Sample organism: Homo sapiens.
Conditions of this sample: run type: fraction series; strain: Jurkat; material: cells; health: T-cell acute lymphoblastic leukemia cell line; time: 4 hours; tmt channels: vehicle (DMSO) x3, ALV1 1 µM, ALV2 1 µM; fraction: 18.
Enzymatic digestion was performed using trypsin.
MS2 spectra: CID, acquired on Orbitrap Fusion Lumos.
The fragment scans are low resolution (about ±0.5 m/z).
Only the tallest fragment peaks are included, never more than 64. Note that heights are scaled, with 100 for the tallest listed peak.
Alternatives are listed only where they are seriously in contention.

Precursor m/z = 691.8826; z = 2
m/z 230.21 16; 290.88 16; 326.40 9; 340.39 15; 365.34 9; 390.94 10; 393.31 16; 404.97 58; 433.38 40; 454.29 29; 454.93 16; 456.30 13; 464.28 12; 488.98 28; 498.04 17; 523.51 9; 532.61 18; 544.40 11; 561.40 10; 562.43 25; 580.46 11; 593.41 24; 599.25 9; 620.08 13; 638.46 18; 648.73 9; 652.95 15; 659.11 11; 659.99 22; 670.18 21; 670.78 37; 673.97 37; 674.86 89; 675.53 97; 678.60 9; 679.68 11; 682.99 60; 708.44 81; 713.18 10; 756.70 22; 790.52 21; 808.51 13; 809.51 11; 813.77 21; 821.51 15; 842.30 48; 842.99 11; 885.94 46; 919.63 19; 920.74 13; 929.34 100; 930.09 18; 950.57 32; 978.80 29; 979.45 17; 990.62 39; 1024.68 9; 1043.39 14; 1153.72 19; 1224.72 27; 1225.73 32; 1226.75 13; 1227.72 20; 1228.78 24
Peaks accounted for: 433.38 y2 +GK[TMT6plex], 562.43 y3 +E, 675.53 y4 +I, 790.52 y5 +D, 919.63 y6 +E, 990.62 y7 +A, 393.31 b1 +[TMT6plex]-Y, 464.28 b2 +A, 593.41 b3 +E, 708.44 b4 +D, 821.51 b5 +I, 950.57 b6 +E, 544.40 y3-H2O, 365.34 a1, 682.99 precursor-H2O++, 920.74 y6 isotope
Proposed peptides:
  [TMT6plex]-YAEDIEGK[TMT6plex]	99%
PTMs: a TMT 6/10/11-plex tag on the N-terminus and a TMT 6/10/11-plex tag on K8
Theoretical neutral mass: 1381.7495 Da
Mass error: +0.8 ppm
Intensity explained: 32%
Cleavages seen: 6 of 7
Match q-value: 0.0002
Source protein: Chromodomain-helicase-DNA-binding protein 9 (CHD9, Q3L8U1)
Precursor neutral mass: 1381.751 Da